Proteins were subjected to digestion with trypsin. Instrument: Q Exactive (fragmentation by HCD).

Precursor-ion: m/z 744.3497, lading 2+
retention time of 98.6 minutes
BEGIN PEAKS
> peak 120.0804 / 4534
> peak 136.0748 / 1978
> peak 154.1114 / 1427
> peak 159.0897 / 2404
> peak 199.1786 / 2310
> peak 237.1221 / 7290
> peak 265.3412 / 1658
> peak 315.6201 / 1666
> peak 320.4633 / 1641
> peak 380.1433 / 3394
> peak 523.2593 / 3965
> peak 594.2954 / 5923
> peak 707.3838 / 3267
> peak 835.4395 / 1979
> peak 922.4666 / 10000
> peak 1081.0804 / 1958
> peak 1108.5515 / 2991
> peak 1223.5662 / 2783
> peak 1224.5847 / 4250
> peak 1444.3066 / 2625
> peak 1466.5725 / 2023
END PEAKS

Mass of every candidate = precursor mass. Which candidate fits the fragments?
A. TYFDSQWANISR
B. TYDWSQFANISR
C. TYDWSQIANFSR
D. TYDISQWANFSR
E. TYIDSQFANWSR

Candidate C.

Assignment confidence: 99%
Peak annotations: Imm-F (120.08), Imm-Y (136.07), Imm-W (159.09), a2 (237.12), b3 (380.14), y4 (523.26), y5 (594.30), y6 (707.38), y7 (835.44), y8 (922.47), y9 (1108.55), y10 (1223.57)